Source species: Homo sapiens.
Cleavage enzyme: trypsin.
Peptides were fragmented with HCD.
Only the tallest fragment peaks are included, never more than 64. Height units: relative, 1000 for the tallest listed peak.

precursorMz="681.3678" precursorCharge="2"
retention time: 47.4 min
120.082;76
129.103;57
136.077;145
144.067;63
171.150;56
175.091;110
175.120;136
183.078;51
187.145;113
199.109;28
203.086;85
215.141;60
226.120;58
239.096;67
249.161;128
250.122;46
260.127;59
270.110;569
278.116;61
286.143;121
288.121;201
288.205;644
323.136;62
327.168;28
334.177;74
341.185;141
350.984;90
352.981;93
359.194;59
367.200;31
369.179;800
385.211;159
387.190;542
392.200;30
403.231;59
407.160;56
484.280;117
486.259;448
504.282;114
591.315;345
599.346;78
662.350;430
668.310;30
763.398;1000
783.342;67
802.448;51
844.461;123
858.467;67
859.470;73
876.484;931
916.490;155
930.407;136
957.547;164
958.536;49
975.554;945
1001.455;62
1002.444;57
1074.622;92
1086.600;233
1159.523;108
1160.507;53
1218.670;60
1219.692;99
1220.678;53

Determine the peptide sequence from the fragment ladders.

From precursor m/z 681.3678 and charge 2+, the neutral mass comes to 1360.721 Da.

y series from the C-terminal end, starting value H2O + H+ (19.018):
y1 175.120: +156.102 = R
y2 288.205: +113.085 = L/I
y3 403.231: +115.026 = D
y4 504.282: +101.051 = T
y5 591.315: +87.033 = S
y6 662.350: +71.035 = A
y7 763.398: +101.048 = T
y8 876.484: +113.086 = L/I
y9 975.554: +99.070 = V
y10 1074.622: +99.068 = V
y12 1218.670: +144.048 = a gap, perhaps G + S
How far from the last y ion to MH+? 143.06 = T with the terminal +42.01

Stepping through the b ions from the N-terminus, beginning from a proton (1.007):
b1 144.067: +143.060 = T with the terminal +42.01
b3 288.121: +144.054 = a gap, perhaps G + S
b4 387.190: +99.069 = V
b5 486.259: +99.069 = V
b6 599.346: +113.087 = L/I
b(n) 858.467: +259.121 = a gap, perhaps K + M

These singly charged ions give only part of the sequence: [Acetyl]-T[gap 144.054]VVLTASTDLR. L stands for leucine or isoleucine, which have the same mass.

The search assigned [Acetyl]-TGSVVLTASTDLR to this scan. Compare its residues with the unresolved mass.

144.054 = GS (calculated 144.053)
Its calculated mass is 1360.720 Da, and the precursor gives 1360.721.

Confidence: 99%
Fragment matches: 763.40 y7 | 975.55 y9 | 876.48 y8 | 369.18 b4-18 | 288.21 y2 | 270.11 b3-18 | 387.19 b4 | 486.26 b5 | 662.35 y6 | 591.32 y5 | 288.12 b3 | 957.55 y9-18 | 175.12 y1 | 504.28 y4 | 187.15 int. LT-28 | 1074.62 y10 | 599.35 b6 | 859.47 b9+i | 858.47 b9 | 144.07 b1 | 215.14 int. LT | 1218.67 y12 | 359.19 a4 | 260.13 a3 | 403.23 y3 | 183.08 b2-18